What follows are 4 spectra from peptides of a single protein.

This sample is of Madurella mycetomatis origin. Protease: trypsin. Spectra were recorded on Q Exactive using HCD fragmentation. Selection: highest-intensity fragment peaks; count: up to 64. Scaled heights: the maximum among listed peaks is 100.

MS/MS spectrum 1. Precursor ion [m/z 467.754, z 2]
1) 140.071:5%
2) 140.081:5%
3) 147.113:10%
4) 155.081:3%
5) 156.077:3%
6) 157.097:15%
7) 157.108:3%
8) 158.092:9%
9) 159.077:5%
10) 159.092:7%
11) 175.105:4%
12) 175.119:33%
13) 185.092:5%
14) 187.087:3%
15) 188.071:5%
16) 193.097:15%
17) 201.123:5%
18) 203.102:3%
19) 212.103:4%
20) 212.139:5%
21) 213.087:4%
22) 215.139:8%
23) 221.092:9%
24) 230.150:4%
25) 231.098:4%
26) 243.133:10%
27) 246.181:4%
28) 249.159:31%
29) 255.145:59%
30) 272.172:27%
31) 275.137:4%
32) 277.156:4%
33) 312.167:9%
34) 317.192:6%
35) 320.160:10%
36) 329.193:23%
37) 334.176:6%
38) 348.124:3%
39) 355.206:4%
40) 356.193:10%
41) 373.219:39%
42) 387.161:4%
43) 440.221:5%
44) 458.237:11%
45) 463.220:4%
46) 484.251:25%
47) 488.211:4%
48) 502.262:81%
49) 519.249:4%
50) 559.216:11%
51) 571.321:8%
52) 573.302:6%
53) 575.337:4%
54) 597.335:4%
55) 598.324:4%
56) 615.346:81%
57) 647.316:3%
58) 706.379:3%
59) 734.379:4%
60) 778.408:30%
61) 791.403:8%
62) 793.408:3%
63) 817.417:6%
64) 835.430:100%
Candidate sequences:
1) VGYIETPR, probability 99%
Matched peaks: 175.119 (y1 +R), 272.172 (y2 +P), 373.219 (y3 +T), 502.262 (y4 +E), 615.346 (y5 +I), 778.408 (y6 +Y), 835.430 (y7 +G), 157.097 (b2 +VG), 320.160 (b3 +Y), 157.108 (y1-H2O), 158.092 (y1-NH3), 255.145 (y2-NH3), 355.206 (y3-H2O), 356.193 (y3-NH3), 484.251 (y4-H2O), 597.335 (y5-H2O), 598.324 (y5-NH3), 817.417 (y7-H2O), 193.097 (internal GY-CO), 203.102 (internal ET-CO), 213.087 (internal ET-H2O), 215.139 (internal IE-CO), 221.092 (internal GY), 231.098 (internal ET), 243.133 (internal IE), 249.159 (internal YI-CO), 277.156 (internal YI), 334.176 (internal GYI), 463.220 (internal GYIE)

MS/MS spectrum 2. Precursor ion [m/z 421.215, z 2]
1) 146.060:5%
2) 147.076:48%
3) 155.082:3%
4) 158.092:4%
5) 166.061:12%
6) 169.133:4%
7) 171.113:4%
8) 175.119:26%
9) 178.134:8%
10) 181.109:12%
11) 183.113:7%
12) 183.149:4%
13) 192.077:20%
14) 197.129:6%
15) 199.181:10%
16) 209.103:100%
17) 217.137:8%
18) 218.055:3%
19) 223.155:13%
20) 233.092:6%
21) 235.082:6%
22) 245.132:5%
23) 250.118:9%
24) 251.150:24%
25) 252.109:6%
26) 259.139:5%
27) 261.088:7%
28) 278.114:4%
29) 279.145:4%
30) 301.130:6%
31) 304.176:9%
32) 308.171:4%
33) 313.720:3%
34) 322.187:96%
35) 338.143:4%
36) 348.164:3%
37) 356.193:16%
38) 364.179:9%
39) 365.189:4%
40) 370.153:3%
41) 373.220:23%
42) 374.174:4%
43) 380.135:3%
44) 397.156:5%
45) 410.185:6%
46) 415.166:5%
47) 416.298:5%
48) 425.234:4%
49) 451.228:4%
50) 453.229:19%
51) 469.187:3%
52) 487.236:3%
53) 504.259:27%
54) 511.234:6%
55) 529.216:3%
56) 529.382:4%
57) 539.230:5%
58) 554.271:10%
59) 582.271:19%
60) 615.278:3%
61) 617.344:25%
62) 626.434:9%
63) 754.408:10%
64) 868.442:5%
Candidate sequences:
1) AHLMEIQ, probability 95%
Matched peaks: 147.076 (y1 +Q), 209.103 (b2 +AH), 322.187 (b3 +L), 453.229 (b4 +M), 582.271 (b5 +E), 304.176 (b3-H2O), 181.109 (a2), 425.234 (a4), 217.137 (internal LM-CO), 223.155 (internal HL-CO), 245.132 (internal LM), 251.150 (internal HL), 261.088 (internal ME), 374.174 (internal LME), 511.234 (internal HLME)

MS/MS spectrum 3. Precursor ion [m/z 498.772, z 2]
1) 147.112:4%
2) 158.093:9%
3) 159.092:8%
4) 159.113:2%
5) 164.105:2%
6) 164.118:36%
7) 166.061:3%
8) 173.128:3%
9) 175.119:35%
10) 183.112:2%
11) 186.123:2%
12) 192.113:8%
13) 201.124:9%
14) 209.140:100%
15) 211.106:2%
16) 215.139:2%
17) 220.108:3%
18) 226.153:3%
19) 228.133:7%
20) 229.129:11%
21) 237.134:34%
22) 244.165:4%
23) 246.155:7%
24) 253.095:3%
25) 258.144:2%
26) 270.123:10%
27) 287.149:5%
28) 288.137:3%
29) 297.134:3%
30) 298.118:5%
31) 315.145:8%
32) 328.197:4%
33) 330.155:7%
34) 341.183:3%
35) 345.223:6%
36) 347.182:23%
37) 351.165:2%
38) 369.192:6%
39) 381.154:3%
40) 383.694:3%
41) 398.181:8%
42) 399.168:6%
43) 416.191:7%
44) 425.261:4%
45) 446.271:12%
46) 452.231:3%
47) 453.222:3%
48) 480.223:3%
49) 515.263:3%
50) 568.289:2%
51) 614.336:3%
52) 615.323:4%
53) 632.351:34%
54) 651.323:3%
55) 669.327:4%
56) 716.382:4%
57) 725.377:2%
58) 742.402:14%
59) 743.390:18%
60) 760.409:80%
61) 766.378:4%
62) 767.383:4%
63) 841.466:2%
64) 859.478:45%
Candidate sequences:
1) HVQWTVAR, probability 99%
Matched peaks: 175.119 (y1 +R), 246.155 (y2 +A), 345.223 (y3 +V), 446.271 (y4 +T), 632.351 (y5 +W), 760.409 (y6 +Q), 859.478 (y7 +V), 237.134 (b2 +HV), 158.093 (y1-NH3), 229.129 (y2-NH3), 328.197 (y3-NH3), 614.336 (y5-H2O), 615.323 (y5-NH3), 742.402 (y6-H2O), 841.466 (y7-H2O), 347.182 (b3-H2O), 209.140 (a2), 173.128 (internal TV-CO), 183.112 (internal TV-H2O), 201.124 (internal TV), 228.133 (internal VQ), 287.149 (internal QW-CO), 315.145 (internal QW), 398.181 (internal QWT-H2O), 416.191 (internal QWT), 515.263 (internal VQWT), 159.092 (immonium W)

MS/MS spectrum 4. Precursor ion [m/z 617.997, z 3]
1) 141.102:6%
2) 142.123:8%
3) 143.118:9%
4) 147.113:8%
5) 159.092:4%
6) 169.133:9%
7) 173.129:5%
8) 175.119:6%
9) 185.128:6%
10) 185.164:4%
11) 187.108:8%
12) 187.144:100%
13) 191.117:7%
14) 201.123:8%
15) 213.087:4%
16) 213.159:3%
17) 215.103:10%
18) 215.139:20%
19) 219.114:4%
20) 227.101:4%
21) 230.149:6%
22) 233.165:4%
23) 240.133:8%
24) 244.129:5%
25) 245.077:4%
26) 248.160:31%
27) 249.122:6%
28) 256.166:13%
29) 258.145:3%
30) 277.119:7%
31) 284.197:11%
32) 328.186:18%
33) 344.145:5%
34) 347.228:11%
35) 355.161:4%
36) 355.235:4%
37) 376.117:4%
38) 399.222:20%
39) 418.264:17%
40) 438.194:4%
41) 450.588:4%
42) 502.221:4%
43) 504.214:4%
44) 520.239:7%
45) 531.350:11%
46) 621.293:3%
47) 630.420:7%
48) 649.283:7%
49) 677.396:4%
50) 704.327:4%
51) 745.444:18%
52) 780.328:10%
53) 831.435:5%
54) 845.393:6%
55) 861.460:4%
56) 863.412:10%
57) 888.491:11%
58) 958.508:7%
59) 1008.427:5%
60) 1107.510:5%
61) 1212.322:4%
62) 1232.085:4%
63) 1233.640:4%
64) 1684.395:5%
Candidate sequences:
1) TIFEKDEMIDVIAVTK, probability 99%
Matched peaks: 147.113 (y1 +K), 248.160 (y2 +T), 347.228 (y3 +V), 418.264 (y4 +A), 531.350 (y5 +I), 630.420 (y6 +V), 745.444 (y7 +D), 1233.640 (y11), 215.139 (b2 +TI), 863.412 (b7), 230.149 (y2-H2O), 201.123 (y4-NH3++), 187.144 (a2), 185.128 (internal IA), 185.164 (internal VI-CO), 187.108 (internal DV-CO), 213.159 (internal VI), 215.103 (internal DV), 240.133 (internal EK-H2O), 244.129 (internal KD), 245.077 (internal DE), 249.122 (internal FE-CO), 258.145 (internal EK), 277.119 (internal FE), 284.197 (internal VIA), 328.186 (internal IDV), 376.117 (internal DEM), 399.222 (internal DVIA), 504.214 (internal KDEM), 520.239 (internal FEKD)

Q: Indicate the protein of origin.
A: Large ribosomal subunit protein uL3 (MMYC01_200726, A0A175WGT8).

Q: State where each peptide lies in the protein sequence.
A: VGYIETPR (90-97), AHLMEIQ (177-183), TIFEKDEMIDVIAVTK (208-223), HVQWTVAR (260-267).

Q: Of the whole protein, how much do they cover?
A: Residue count: 39 covered of 392 total (10%).